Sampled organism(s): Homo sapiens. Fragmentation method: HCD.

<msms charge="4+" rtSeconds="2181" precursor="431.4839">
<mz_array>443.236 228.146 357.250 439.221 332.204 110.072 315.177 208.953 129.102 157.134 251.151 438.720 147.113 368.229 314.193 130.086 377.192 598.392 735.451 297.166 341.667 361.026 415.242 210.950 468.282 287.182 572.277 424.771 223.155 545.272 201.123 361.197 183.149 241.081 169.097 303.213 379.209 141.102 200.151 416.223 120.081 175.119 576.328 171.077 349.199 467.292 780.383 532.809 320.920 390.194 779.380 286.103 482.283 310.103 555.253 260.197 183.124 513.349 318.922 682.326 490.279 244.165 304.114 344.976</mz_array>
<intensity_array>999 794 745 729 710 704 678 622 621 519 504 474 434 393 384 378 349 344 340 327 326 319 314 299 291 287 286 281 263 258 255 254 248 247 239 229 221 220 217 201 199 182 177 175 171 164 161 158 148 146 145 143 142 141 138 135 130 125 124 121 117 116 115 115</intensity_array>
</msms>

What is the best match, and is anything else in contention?
1) RASQESTDIHLQPLK, high, 99%

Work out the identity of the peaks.
110.072 imm H, 129.102 y1-H2O, 130.086 y1-NH3, 147.113 y1, 200.151 a2, 223.155 int IH-CO, 228.146 b2, 251.151 int IH, 260.197 y2, 286.103 int STD-H2O, 287.182 a3, 297.166 b3-H2O, 304.114 int STD, 315.177 b3, 357.250 y3, 368.229 y6(2+), 379.209 int HLQ, 415.242 a4, 424.771 y7(2+), 443.236 b4, 468.282 y4-NH3, 482.283 y8(2+), 532.809 y9(2+), 555.253 b5-NH3, 572.277 b5, 576.328 y10(2+), 598.392 y5, 735.451 y6